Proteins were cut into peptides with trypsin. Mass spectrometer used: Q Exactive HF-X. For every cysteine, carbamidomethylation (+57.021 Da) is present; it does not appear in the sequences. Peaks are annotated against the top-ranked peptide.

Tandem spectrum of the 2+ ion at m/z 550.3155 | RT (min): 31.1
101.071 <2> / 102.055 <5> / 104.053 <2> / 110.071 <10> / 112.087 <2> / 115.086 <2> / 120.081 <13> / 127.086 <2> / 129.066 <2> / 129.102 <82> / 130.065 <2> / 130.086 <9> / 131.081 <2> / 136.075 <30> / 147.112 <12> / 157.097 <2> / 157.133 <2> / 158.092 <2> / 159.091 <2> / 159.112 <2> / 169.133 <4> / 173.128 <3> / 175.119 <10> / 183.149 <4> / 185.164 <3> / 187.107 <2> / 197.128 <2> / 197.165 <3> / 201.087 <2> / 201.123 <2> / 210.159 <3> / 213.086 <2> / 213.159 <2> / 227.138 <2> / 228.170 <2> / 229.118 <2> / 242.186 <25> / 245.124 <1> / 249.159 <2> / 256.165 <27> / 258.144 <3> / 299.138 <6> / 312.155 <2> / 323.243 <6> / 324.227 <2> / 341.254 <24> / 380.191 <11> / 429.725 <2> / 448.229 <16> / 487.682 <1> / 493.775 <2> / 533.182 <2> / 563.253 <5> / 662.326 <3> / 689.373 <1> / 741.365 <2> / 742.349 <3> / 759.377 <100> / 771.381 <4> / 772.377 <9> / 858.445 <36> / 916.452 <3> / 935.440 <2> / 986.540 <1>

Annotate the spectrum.
175.12 [y1], 448.23 [y3], 563.25 [y4], 662.33 [y5], 759.38 [y6], 380.19 [y6++], 858.45 [y7], 429.73 [y7++], 986.54 [y8], 493.78 [y8++], 242.19 [b2], 341.25 [b3], 158.09 [y1-NH3], 245.12 [y2-NH3], 741.37 [y6-H2O], 742.35 [y6-NH3], 323.24 [b3-H2O], 324.23 [b3-NH3], 169.13 [int VP-CO], 197.13 [int VP], 228.17 [int KV], 312.16 [int PVD], 112.09 [imm. R-NH3], 159.09 [imm. W]

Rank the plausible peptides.
IKVPVDWSR (99%)

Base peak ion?
Identity of m/z 759.377: y6 - the last 6 residues (PVDWSR), charge 1+.